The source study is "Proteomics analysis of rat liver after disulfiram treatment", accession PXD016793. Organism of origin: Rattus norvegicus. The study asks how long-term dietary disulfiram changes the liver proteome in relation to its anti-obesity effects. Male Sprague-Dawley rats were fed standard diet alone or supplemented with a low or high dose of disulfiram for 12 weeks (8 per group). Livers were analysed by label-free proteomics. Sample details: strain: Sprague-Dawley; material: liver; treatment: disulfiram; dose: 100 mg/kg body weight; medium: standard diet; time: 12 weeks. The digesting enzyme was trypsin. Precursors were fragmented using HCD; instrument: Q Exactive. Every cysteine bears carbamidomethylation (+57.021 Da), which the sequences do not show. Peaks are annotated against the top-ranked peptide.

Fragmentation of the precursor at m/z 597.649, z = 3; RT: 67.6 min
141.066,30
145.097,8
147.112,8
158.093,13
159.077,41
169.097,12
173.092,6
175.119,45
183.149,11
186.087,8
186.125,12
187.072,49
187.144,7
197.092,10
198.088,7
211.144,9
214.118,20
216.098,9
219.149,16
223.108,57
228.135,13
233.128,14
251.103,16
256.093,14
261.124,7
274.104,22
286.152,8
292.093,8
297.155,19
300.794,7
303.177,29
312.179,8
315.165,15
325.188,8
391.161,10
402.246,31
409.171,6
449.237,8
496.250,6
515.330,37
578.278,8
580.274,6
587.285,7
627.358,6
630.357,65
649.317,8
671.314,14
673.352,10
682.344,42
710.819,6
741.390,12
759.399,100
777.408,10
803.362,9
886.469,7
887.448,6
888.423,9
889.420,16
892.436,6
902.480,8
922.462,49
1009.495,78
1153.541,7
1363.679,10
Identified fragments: y(6)-H2O+ 759.399, y(1)+ 175.119, y(11)++ 682.344, b(2)+ 214.118, b(3)-H2O+ 297.155, b(3)+ 315.165, y(1)-NH3+ 158.093, a(2)+ 186.125, y(6)+ 777.408, y(11)+ 1363.679, b(2)-NH3+ 197.092, y(4)+ 578.278, y(3)+ 449.237, internal PLN 325.188, y(2)+ 312.179, y(5)+ 649.317, y(9)+ 1153.541, internal PLNFD 587.285, y(7)+ 892.436
Candidate peptides: {"VNTLPLNFDKAEHHR": "99%"}
Modifications: none; Monoisotopic mass: 1789.9224 Da; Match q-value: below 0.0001; Residues the ladder does not order: V1-N2, P5-L6, N7-F8
Further peaks fit a co-eluting peptide: GESYEDLVQR (2+), giving b(2)+ 187.072, b(3)+ 274.104, y(2)+ 303.177, y(3)+ 402.246, y(4)+ 515.330, y(5)+ 630.357, y(7)+ 922.462, y(8)+ 1009.495